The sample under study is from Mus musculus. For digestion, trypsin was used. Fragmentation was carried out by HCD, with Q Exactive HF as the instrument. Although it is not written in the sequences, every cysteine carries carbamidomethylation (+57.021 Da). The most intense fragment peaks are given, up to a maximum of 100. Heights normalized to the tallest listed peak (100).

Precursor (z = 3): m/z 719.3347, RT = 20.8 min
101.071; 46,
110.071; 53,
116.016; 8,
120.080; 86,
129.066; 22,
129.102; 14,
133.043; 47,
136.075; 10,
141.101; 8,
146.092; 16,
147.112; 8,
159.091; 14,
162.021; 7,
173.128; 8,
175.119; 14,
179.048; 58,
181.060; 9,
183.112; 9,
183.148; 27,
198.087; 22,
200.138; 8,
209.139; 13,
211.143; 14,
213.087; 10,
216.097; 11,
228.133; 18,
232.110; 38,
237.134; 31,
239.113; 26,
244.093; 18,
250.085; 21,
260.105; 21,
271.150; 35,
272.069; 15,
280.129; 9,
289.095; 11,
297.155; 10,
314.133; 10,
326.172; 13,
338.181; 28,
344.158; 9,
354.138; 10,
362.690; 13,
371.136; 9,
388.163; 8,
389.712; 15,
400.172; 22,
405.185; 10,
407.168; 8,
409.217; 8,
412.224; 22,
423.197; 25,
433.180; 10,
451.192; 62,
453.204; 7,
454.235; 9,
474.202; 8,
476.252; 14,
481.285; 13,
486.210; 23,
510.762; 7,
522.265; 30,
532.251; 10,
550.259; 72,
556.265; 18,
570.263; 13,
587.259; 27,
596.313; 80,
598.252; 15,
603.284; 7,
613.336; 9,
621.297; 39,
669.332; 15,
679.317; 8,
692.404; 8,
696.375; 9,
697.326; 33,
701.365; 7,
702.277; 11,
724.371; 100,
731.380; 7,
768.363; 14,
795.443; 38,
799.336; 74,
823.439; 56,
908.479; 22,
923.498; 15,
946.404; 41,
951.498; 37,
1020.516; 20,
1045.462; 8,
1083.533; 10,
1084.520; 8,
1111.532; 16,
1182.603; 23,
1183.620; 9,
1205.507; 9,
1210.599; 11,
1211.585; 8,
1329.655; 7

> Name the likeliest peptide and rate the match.
GGRPLDQVQCVFPDTHVAC, probability 99%

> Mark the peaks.
101.07	Q immonium
110.07	H immonium
120.08	F immonium
133.04	C(cam) immonium
179.05	y1
183.15	int PL-28
200.14	int QV-28
209.14	int HV-28
211.14	int PL
213.09	int PD
216.10	int DQ-28
228.13	int QV
232.11	int CV-28
237.13	int HV
239.11	int TH
244.09	int DQ
250.09	y2
260.11	int CV
271.15	b3
289.10	int QC
314.13	int PDT
326.17	int PLD
338.18	int THV
354.14	int DTH
362.69	b7(2+)
388.16	int VQC
400.17	y7(2+)
409.22	int THVA
412.22	b8(2+)
451.19	int PDTH
453.20	int DTHV
476.25	b9(2+)
481.29	b5
486.21	y4
550.26	int PDTHV
556.27	b10(2+)
587.26	y5
596.31	b6
621.30	int PDTHVA
696.38	a7
724.37	b7
795.44	a8
799.34	y7
823.44	b8
923.50	a9
946.40	y8
951.50	b9
1083.53	a10
1111.53	b10
1182.60	a11
1205.51	y10
1210.60	b11

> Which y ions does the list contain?
y1, y2, y4, y5, y7, y8 and y10.